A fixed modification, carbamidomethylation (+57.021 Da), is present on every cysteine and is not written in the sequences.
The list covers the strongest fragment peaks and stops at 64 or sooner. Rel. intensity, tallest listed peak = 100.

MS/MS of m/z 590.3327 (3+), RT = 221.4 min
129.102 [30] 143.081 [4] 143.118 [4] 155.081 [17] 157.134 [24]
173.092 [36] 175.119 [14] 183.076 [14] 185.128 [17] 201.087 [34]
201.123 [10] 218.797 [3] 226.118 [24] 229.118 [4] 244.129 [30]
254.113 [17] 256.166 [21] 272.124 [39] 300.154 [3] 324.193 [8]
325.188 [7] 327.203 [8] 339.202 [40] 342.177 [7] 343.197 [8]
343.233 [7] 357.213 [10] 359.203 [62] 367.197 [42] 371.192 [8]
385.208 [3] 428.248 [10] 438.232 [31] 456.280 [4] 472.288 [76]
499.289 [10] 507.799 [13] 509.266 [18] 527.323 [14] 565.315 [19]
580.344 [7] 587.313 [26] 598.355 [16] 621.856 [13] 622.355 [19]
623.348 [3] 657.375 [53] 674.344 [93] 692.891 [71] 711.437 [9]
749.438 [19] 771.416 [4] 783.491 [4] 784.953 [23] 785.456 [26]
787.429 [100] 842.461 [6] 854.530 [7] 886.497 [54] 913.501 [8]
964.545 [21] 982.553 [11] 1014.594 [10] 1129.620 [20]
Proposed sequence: EAALAAIDKVLSDLPSR
Est. probability: 0.99
Alternatives: none
Modified residues: none
Theoretical neutral mass: 1767.9731 Da
Matched intensity: 83%
Bond coverage: 14 of 16
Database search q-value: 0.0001
Observed mass: 1767.976 Da
Stretches of unproven order: E1-A2, P15-S16
Assigned peaks:
143.08  internal AA
157.13  internal AL-CO
173.09  a2
175.12  y1
183.08  b2-H2O
185.13  internal AL
201.09  b2
201.12  internal LS
229.12  internal ID
244.13  a3
254.11  b3-H2O
256.17  internal AAL
272.12  b3
300.15  internal AID
327.20  internal AALA
342.18  y3-NH3
343.20  internal DKV
357.21  a4
359.20  y3
367.20  b4-H2O
371.19  internal AAID
385.21  b4
428.25  internal AIDK
438.23  b5-H2O
456.28  internal IDKV
472.29  y4
499.29  y9-NH3^2
507.80  y9^2
565.32  y10^2
587.31  y5
621.86  y11^2
622.36  b7-H2O
657.38  y12^2
674.34  y6
692.89  y13^2
749.44  y14^2
784.95  y15^2
785.46  y15^2 M+1
787.43  y7
886.50  y8
964.55  b10-H2O
982.55  b10
1014.59  y9
1129.62  y10

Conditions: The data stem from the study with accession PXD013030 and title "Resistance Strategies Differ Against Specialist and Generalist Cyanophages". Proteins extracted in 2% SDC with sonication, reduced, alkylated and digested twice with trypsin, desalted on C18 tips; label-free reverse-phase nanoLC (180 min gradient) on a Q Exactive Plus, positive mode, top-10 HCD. Sample conditions: organism: Synechococcus; treatment: cyanophage infection. For digestion, trypsin was used. Fragmented by HCD.